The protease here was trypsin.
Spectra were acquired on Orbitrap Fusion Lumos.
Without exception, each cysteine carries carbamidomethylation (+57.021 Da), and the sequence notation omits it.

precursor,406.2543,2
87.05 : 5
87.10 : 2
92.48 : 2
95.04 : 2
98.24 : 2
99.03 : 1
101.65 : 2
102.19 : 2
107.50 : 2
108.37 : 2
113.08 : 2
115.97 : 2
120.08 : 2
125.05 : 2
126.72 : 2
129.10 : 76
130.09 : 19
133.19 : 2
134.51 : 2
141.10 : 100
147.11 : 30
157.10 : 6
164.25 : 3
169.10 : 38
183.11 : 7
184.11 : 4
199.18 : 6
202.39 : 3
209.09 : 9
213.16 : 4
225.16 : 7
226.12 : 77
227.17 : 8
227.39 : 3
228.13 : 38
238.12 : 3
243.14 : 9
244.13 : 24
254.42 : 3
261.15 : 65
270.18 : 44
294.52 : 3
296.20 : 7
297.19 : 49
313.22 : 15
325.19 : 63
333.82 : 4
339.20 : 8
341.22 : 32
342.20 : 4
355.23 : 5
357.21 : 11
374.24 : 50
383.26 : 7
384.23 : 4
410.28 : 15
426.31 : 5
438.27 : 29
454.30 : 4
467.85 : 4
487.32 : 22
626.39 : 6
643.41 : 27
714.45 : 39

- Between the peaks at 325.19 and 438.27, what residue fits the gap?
  Between the peaks lies a gap of 113.08, matching leucine or isoleucine (L/I), for which the residue mass is 113.08.

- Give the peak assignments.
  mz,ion
147.11,y1 +K
261.15,y2 +N
374.24,y3 +L
487.32,y4 +I
643.41,y6 +GV
714.45,y7 +A
169.10,b2 +PA
226.12,b3 +G
325.19,b4 +V
438.27,b5 +I
129.10,y1-H2O
130.09,y1-NH3
243.14,y2-H2O
244.13,y2-NH3
357.21,y3-NH3
626.39,y6-NH3
141.10,a2
297.19,a4
410.28,a5
157.10,internal-GV
199.18,internal-IL-CO
213.16,internal-VI
227.17,internal-IL
228.13,internal-LN
270.18,internal-GVI
341.22,internal-ILN
383.26,internal-GVIL
87.05,N immonium

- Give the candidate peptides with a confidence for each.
  PAGVILNK (prob. 0.99)

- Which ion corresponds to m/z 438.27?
  The ion at m/z 438.27 is b5, corresponding to the first 5 residues (PAGVI), charge 1+.